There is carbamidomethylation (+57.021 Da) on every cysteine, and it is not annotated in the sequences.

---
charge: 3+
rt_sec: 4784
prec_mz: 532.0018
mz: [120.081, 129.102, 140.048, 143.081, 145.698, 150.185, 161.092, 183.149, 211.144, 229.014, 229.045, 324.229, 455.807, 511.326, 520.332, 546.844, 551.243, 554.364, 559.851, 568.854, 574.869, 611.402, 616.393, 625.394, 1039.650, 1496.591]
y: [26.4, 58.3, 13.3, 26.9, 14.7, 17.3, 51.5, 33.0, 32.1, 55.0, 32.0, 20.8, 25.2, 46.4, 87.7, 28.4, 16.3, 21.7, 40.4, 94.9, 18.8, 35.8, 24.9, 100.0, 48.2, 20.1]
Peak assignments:
y2 +AA: 161.092
b10: 1039.650
b10++: 520.332
b11++ +P: 568.854
b12++ +L: 625.394
y2-H2O: 143.081
b10-H2O++: 511.326
b11-H2O++: 559.851
b12-H2O++: 616.393
internal PL-CO: 183.149
internal PL: 211.144
internal PLI: 324.229
First choice: KIAKPLSSLTPLIAAA (90%)
Chemical formula: C74H132N18O20
Mass error: -1.9 ppm
Cleavages seen: 4 of 15
Source protein: Serine/threonine-protein kinase PAK 1 (PAK1, Q13153)
Organism: Homo sapiens
Precursor neutral mass: 1592.984 Da

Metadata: Sampled organism(s): Homo sapiens. 1% sarkosyl extraction of frontal cortex, 100,000g pellet, trypsin or Lys-N digestion, stable isotope labelled standards, label-free LC-MS/MS on Orbitrap. The sample: material: frontal cortex; clinical group: Alzheimer's disease. enzyme=Lys-N. The instrument was Orbitrap Eclipse, and the fragmentation method was HCD.